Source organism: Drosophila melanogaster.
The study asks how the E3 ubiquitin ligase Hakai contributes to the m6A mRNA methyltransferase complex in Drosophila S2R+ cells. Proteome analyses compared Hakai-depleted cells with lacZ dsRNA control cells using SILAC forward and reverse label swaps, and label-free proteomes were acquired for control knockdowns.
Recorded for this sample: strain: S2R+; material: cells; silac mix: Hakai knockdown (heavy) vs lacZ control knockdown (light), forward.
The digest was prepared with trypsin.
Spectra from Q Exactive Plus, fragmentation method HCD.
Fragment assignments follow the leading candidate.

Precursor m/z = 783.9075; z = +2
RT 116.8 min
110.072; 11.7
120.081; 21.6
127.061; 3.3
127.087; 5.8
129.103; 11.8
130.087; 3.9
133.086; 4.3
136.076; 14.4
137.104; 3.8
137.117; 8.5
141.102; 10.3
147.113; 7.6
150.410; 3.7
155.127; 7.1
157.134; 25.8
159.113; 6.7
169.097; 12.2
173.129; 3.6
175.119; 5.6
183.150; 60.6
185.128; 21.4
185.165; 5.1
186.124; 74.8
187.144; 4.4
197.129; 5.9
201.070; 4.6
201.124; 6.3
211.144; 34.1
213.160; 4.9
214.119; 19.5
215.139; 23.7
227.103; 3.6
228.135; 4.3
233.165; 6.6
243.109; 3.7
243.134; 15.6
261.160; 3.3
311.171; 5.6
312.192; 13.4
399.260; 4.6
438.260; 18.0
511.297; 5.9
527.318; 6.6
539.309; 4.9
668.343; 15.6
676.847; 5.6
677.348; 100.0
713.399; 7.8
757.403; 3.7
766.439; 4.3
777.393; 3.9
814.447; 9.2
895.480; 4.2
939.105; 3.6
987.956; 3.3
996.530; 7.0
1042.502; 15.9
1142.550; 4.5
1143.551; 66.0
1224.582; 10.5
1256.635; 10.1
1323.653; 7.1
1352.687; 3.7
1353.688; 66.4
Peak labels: 677.348 is y10^2, 186.124 is a2, 1353.688 is y10, 1143.551 is y8, 183.150 is internal PI-CO, 211.144 is internal PI, 215.139 is internal IT, 185.128 is y1, 214.119 is b2, 1042.502 is y7, 668.343 is y10-H2O^2, 312.192 is internal PIT, 1256.635 is y9, 814.447 is y6, 713.399 is y5, 527.318 is y4, 197.129 is internal VP, 311.171 is b3, 399.260 is y3, 187.144 is internal IT-CO
Candidate: NVPITC[Nethylmaleimide]TWQTLR[Label:13C(6)15N(4)]
P(correct): 99%
Mods: N-ethylmaleimide on C6 and a heavy SILAC label on R12
Formula: C63[13C]6H109N15[15N]4O20S
Mass error: +6.7 ppm
Intensity explained: 64%
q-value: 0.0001
Taxon: Drosophila melanogaster
Measured neutral mass: 1565.800 Da
Order not fixed by the main ion series: N1-V2, T10-L11